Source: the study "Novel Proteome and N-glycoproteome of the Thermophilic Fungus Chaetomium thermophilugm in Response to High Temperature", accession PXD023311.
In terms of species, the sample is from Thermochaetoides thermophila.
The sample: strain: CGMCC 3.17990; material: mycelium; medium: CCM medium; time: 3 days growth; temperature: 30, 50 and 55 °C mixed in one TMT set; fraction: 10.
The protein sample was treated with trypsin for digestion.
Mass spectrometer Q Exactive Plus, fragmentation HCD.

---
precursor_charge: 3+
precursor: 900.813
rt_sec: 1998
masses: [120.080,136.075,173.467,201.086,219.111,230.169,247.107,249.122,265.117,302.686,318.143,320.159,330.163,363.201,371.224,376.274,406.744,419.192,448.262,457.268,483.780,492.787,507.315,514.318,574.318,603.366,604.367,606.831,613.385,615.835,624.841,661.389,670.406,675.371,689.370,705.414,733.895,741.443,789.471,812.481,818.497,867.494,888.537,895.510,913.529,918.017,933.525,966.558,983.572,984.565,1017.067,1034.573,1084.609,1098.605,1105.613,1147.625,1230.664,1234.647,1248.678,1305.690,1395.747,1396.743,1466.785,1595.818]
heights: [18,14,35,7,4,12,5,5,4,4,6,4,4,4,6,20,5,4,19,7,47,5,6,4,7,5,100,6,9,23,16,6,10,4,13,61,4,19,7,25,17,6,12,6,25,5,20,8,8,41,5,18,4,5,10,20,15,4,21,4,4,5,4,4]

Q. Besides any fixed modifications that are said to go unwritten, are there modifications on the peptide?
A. Yes; a TMT 6/10/11-plex tag on the N-terminus and a TMT 6/10/11-plex tag on K22.

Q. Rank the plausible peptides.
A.
  (tmt)-LGNVGAATAYTFAEATDITPMK(tmt) - 0.99

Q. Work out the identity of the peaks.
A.
376.274 y_1
507.315 y_2
604.367 y_3
302.686 y_3²⁺
705.414 y_4
818.497 y_5
933.525 y_6
1034.573 y_7
1105.613 y_8
1234.647 y_9
1305.690 y_10
514.318 b_3
613.385 b_4
670.406 b_5
741.443 b_6
812.481 b_7
913.529 b_8
984.565 b_9
1147.625 b_10
1248.678 b_11
1395.747 b_12
1466.785 b_13
1595.818 b_14
895.510 b_8-H2O
966.558 b_9-H2O
1230.664 b_11-H2O
201.086 int(AE)
219.111 int(FA)
247.107 int(YT-H2O)
249.122 int(TF)
265.117 int(YT)
320.159 int(TFA)
330.163 int(TDI)
419.192 int(FAEA)
120.080 immonium F
136.075 immonium Y
230.169 intact tag
1396.743 b_12+i

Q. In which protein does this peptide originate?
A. Serine-type endopeptidase-like protein (CTHT_0039850, G0S8P3, Chaetomium thermophilum), residues 641 to 662.

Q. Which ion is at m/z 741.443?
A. At m/z 741.443 the ion is b_6, which denotes the first 6 residues (LGNVGA), charge 1+.

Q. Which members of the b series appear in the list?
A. b3, b4, b5, b6, b7, b8, b9, b10, b11, b12, b13 and b14.